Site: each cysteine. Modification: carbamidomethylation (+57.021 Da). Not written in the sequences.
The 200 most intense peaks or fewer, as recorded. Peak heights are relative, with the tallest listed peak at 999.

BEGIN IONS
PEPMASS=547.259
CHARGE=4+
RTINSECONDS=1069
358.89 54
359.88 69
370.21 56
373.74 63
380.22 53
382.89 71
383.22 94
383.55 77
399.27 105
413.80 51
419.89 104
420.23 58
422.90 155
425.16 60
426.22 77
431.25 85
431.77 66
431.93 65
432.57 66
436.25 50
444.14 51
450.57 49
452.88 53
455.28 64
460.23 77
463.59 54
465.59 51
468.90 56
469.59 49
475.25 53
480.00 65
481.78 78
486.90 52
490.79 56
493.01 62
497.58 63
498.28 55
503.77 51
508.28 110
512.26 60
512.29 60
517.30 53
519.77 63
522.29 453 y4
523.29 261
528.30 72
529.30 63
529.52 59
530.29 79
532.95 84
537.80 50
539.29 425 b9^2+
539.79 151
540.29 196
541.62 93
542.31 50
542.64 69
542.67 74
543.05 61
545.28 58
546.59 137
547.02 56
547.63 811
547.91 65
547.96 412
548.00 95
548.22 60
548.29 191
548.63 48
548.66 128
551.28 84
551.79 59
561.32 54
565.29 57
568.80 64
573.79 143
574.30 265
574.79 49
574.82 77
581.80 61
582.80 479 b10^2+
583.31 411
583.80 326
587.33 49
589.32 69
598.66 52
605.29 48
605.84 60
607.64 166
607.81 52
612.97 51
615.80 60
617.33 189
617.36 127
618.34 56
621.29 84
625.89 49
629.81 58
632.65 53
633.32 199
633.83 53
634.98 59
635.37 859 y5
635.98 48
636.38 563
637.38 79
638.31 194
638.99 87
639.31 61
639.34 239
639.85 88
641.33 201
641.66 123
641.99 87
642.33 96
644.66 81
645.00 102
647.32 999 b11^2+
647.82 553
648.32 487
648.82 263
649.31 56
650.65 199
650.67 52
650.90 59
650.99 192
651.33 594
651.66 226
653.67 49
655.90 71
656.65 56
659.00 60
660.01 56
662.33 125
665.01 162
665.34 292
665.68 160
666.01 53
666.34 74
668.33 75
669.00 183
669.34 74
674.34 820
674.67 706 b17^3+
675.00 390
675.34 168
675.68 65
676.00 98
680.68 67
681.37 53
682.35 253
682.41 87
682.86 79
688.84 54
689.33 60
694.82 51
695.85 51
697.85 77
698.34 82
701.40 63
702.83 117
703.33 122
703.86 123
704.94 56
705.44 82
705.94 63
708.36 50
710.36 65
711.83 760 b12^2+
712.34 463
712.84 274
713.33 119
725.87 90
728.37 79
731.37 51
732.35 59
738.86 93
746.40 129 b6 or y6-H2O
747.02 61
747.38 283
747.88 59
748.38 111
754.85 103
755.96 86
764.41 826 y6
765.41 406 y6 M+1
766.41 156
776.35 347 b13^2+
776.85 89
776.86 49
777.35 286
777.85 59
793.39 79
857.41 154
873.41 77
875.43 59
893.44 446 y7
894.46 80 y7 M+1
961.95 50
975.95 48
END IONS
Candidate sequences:
  MARKMKDTDSEEEIREAF 99%
Modifications: none; Intensity explained: 24%; Backbone bonds with an ion: 7 of 17; Source protein: Calmodulin-1 (CALM1, P0DP23); Protein's organism: Homo sapiens; Specificity: one end was not made by the enzyme

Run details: Origin (species): Homo sapiens. Protein cleavage by chymotrypsin. Note that the instrument was timsTOF Pro 2. Fragment masses are of low resolution, good to about 0.5 m/z.